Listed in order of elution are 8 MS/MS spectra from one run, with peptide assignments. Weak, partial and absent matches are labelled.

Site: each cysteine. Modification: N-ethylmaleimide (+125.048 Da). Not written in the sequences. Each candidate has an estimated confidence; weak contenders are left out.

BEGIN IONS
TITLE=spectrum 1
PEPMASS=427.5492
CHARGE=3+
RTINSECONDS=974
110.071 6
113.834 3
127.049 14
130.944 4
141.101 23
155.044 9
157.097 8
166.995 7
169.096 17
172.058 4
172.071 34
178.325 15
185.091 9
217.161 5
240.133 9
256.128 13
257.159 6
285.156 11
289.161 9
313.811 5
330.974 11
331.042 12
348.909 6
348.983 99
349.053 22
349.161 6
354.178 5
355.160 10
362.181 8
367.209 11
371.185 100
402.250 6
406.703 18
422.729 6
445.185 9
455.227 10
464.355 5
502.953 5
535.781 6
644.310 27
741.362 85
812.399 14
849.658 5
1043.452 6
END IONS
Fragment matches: y6 = 644.310, y7 +P = 741.362, y7(2+) = 371.185, y8 +A = 812.399, y8(2+) = 406.703, y9(2+) +P = 455.227, b2 +GN = 172.071, b3 +L = 285.156, y7-18(2+) = 362.181, b2-17 = 155.044, b4-18 = 354.178, b4-17 = 355.160, a3 = 257.159, int PA-28 = 141.101, int SP-28 = 157.097, int PA = 169.096, int SP = 185.091, int SPA = 256.128, immonium H = 110.071
Interpretation: GNLSPAPGSTHSR [secure, 99%]

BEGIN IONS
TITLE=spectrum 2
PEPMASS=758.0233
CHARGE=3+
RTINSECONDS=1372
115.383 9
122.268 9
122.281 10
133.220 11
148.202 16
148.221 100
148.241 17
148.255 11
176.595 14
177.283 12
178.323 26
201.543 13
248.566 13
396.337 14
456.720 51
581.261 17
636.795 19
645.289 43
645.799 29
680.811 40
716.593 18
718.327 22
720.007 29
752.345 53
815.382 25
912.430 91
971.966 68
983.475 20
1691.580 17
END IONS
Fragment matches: y7 = 718.327, y8 +P = 815.382, y9 +P = 912.430, y9(2+) = 456.720, y10 +A = 983.475, b11(2+) = 581.261, b12(2+) +Q = 645.289, b13(2+) +A = 680.811, precursor-17(3+) = 752.345
Interpretation: DSQGAEHVVHTQAPPPSASNN(deam)K [uncertain, 40%]; or DSQGAEHVVHTQAPPPSASN(deam)NK [outside chance, 15%]
Too few site-determining ions to place the modification firmly.

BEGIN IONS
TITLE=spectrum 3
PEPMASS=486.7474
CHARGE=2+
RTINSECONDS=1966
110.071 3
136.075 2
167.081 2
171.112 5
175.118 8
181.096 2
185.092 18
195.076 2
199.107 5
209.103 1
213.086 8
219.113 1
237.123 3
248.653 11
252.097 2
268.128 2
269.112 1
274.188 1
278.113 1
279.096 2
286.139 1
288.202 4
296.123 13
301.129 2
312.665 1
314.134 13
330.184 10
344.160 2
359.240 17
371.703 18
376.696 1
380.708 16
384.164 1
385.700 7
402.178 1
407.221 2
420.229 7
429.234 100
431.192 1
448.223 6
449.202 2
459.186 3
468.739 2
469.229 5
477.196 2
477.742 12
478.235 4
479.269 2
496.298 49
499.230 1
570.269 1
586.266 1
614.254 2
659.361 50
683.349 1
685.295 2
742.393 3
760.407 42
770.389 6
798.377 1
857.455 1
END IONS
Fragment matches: y1 +R = 175.118, y2 +L = 288.202, y3 +A = 359.240, y4 +H = 496.298, y4(2+) = 248.653, y5 +Y = 659.361, y5(2+) = 330.184, y6 +T = 760.407, y6(2+) = 380.708, y7 +P = 857.455, y7(2+) = 429.234, b2 +DP = 213.086, b3 +T = 314.134, b4 +Y = 477.196, b5 +H = 614.254, b6 +A = 685.295, b7 +L = 798.377, y4-17 = 479.269, y6-18 = 742.393, y6-18(2+) = 371.703, y7-18(2+) = 420.229, b2-18 = 195.076, b3-18 = 296.123, b4-18 = 459.186, a2 = 185.092, a3 = 286.139, a4 = 449.202, precursor-18(2+) = 477.742, precursor-17(2+) = 478.235, int PT-28 = 171.112, int PT-18 = 181.096, int PT = 199.107, int HA = 209.103, int YH = 301.129, int TYH-18 = 384.164, int TYH = 402.178, int PTYH = 499.230, int PTYHA = 570.269, int PTYHAL = 683.349, immonium H = 110.071, immonium Y = 136.075
Interpretation: DPTYHALR [secure, 99%]

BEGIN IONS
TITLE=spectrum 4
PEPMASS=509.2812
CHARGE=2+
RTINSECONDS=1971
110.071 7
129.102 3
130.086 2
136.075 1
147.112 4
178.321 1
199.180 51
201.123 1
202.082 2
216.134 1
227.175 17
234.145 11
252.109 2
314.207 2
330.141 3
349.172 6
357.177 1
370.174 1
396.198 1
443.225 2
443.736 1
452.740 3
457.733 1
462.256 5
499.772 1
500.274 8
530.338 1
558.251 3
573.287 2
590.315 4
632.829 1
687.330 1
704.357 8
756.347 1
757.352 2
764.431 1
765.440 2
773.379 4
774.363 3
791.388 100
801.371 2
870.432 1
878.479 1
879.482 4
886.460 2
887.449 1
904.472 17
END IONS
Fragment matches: y1 +K = 147.112, y2 +S = 234.145, y3 +D = 349.172, y4 +L = 462.256, y5 +Q = 590.315, y6 +N = 704.357, y7 +S = 791.388, y7(2+) = 396.198, y8 +L = 904.472, y8(2+) = 452.740, b2 +LL = 227.175, b3 +S = 314.207, y1-18 = 129.102, y1-17 = 130.086, y2-18 = 216.134, y5-17 = 573.287, y6-17 = 687.330, y7-18 = 773.379, y7-17 = 774.363, y8-18 = 886.460, y8-17 = 887.449, y8-18(2+) = 443.736, a2 = 199.180, precursor-18(2+) = 500.274, int LS = 201.123, int SN = 202.082, int SNQ = 330.141, int QLD = 357.177, int LSNQ = 443.225
Interpretation: LLSNQLDSK [secure, 99%]

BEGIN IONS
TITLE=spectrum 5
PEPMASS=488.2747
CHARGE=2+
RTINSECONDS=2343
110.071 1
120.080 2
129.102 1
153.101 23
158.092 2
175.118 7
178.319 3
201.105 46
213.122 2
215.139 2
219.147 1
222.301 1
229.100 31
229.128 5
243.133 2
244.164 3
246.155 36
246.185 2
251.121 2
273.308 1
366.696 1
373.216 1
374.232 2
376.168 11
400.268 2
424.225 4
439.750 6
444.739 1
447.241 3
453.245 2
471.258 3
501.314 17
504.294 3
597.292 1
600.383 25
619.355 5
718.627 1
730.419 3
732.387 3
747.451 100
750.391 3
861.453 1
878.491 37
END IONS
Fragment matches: y2 +PK = 244.164, y3 +R = 400.268, y4 +T = 501.314, y5 +V = 600.383, y6 +F = 747.451, y6(2+) = 374.232, y7 +M = 878.491, y7(2+) = 439.750, b2 +PM = 229.100, b3 +F = 376.168, b6 +VTR = 732.387, b6(2+) = 366.696, y1-18 = 129.102, y6-17 = 730.419, a2 = 201.105, int FVTR = 504.294, immonium F = 120.080
Interpretation: PMFVTRPK [secure, 99%]

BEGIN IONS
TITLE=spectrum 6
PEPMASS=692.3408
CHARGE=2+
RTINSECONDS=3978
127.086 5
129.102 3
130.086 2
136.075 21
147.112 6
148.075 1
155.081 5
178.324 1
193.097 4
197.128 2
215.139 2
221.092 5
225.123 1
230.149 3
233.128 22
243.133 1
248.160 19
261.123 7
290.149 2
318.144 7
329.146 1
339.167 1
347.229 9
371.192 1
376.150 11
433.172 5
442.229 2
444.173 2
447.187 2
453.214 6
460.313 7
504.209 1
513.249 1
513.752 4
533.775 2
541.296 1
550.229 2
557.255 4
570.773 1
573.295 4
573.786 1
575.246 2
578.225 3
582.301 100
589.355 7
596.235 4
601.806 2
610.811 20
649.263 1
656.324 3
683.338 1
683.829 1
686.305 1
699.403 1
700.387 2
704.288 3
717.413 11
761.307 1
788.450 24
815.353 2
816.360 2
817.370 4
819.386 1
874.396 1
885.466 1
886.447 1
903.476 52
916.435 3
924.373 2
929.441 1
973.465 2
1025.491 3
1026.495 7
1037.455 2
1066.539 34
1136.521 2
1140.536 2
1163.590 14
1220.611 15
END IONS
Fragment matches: y1 +K = 147.112, y2 +T = 248.160, y3 +V = 347.229, y4 +L = 460.313, y5 +E = 589.355, y6 +Q = 717.413, y7 +A = 788.450, y8 +D = 903.476, y9 +Y = 1066.539, y9(2+) = 533.775, y10 +P = 1163.590, y10(2+) = 582.301, y11 +G = 1220.611, y11(2+) = 610.811, b2 +YG = 221.092, b3 +P = 318.144, b5 +YD = 596.235, b8 +AQE = 924.373, b9 +L = 1037.455, b10 +V = 1136.521, y1-18 = 129.102, y1-17 = 130.086, y2-18 = 230.149, y6-18 = 699.403, y6-17 = 700.387, y8-18 = 885.466, y8-17 = 886.447, y10-18(2+) = 573.295, y10-17(2+) = 573.786, y11-18(2+) = 601.806, b5-18 = 578.225, b6-18 = 649.263, a2 = 193.097, a3 = 290.149, precursor-18(2+) = 683.338, precursor-17(2+) = 683.829, int GP-28 = 127.086, int GP = 155.081, int EL-28 = 215.139, int EL-18 = 225.123, int PY-28 = 233.128, int EL = 243.133, int PY = 261.123, int AQE = 329.146, int QEL = 371.192, int PYD = 376.150, int GPYD = 433.172, int AQEL = 442.229, int DAQE = 444.173, int PYDA = 447.187, int PYDAQ = 575.246, int PYDAQE = 704.288, immonium Y = 136.075
Interpretation: YGPYDAQELVTK [secure, 99%]

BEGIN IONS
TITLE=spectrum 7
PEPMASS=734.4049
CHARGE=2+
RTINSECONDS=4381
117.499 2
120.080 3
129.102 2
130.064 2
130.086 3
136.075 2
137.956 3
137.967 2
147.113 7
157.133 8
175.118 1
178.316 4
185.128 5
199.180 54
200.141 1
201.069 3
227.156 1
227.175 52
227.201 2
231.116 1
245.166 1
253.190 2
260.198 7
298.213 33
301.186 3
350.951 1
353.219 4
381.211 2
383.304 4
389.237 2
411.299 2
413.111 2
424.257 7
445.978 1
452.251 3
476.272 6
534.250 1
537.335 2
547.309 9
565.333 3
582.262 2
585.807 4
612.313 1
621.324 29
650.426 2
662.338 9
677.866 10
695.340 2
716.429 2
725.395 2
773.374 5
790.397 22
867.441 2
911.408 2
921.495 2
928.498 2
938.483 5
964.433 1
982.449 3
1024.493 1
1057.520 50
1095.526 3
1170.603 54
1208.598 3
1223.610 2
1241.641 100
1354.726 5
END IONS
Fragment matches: y1 +K = 147.113, y2 +I = 260.198, y3 +E = 389.237, y4 +S = 476.272, y5 +A = 547.309, y6 +D = 662.338, y7 +Q = 790.397, y10 +N(-nh3)GI = 1057.520, y11 +L = 1170.603, y11(2+) = 585.807, y12 +A = 1241.641, y12(2+) = 621.324, y13 +L = 1354.726, y13(2+) = 677.866, b2 +LL = 227.175, b3 +A = 298.213, b4 +L = 411.299, b6 +N(-nh3)G = 565.333, y1-18 = 129.102, y1-17 = 130.086, y7-17 = 773.374, y12-18(2+) = 612.313, a2 = 199.180, a4 = 383.304, int LA-28 = 157.133, int LA = 185.128
Interpretation: LLALN(-nh3)GIQDASEIK [favoured, 70%]

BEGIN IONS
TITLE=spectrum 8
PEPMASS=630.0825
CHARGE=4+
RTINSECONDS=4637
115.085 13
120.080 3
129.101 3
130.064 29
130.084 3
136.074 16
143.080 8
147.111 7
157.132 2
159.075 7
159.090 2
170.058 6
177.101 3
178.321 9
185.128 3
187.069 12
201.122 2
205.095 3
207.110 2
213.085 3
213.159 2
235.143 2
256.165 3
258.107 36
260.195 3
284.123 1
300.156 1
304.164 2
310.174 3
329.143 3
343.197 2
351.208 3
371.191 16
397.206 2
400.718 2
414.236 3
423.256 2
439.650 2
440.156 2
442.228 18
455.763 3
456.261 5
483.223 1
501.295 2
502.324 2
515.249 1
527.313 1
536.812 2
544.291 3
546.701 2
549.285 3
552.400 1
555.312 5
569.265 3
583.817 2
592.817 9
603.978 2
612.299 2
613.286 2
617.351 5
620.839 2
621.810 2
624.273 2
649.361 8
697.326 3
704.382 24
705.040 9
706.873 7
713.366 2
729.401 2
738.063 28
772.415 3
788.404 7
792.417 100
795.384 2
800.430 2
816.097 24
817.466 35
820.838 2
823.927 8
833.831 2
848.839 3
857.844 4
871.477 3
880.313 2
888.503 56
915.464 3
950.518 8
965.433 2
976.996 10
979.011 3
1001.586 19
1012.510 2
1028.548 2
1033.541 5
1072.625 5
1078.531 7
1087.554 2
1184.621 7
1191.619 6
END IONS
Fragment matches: y1 +K = 147.111, y2 +Y = 310.174, y3 +I = 423.256, y8 = 950.518, y9(2+) +H = 544.291, y10 +P = 1184.621, y10(2+) = 592.817, y11(2+) +L = 649.361, y12(2+) +D = 706.873, y13(2+) +Y = 788.404, y14(2+) +A = 823.927, y18(2+) = 979.011, y19(3+) +R = 705.040, y20(3+) +V = 738.063, y21(3+) +Y = 792.417, y22(3+) +A = 816.097, b2 +AA = 143.080, b8 = 772.415, b9 +V = 871.477, y1-18 = 129.101, y1-17 = 130.084, y10-18(2+) = 583.817, b11-18 = 1087.554, a2 = 115.085, immonium Y = 136.074
Interpretation: AAYVRPGGVAYDLPHGLLEDIYK [secure, 99%]

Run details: Species listed for the study: Yarrowia lipolytica and Rhodotorula toruloides. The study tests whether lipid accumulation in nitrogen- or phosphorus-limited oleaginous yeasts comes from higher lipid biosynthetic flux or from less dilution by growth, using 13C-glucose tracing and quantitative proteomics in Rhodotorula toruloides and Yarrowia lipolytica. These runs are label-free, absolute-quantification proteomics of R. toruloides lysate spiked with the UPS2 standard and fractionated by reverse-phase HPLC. Experimental condition: strain: IFO0880; material: cells; method: label-free data-dependent acquisition, Orbitrap Fusion Lumos. The proteins were cleaved with trypsin. Fragmentation | HCD.